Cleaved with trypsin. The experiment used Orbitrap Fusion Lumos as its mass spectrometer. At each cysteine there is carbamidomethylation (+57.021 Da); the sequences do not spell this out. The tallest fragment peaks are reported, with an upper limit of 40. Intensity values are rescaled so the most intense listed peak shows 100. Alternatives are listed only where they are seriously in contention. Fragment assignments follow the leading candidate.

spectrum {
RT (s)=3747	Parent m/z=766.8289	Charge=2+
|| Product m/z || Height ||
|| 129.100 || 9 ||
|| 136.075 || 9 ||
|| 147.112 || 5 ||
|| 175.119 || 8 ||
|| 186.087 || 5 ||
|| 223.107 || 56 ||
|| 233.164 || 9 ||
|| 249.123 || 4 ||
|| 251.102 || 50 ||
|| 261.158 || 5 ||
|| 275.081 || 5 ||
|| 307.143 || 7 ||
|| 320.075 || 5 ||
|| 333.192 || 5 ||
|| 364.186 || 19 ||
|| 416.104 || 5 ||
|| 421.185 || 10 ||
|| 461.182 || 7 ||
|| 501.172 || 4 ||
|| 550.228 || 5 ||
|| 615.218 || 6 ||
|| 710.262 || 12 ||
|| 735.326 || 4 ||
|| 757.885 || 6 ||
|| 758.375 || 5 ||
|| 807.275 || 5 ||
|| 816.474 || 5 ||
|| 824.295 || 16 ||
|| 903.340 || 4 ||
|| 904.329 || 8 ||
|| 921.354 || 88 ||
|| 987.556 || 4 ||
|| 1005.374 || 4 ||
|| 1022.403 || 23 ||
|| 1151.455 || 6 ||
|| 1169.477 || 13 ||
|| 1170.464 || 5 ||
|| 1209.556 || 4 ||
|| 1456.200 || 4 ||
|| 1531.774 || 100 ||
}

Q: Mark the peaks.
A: 147.11 (y1), 307.14 (y2), 421.19 (y3), 550.23 (y4), 710.26 (y5), 824.30 (y6), 921.35 (y7), 461.18 (y7²⁺), 1022.40 (y8), 1169.48 (y9), 251.10 (b2), 364.19 (b3), 807.28 (y6-NH3), 903.34 (y7-H2O), 904.33 (y7-NH3), 1005.37 (y8-NH3), 1151.46 (y9-H2O), 223.11 (a2), 233.16 (internal LF-CO), 249.12 (internal FT), 261.16 (internal LF), 275.08 (internal NC), 501.17 (internal PNCE), 615.22 (internal PNCEN), 136.08 (Y immonium)

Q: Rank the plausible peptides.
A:
1) SYLFTPNCENCK, confident, 99%

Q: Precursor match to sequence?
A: From the calculated m/z, 766.8291, an error of -0.2 ppm follows.

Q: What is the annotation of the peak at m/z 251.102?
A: The ion b2 gives the peak at m/z 251.102; it corresponds to the first 2 residues (SY), charge 1+.

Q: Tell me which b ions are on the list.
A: b2 and b3.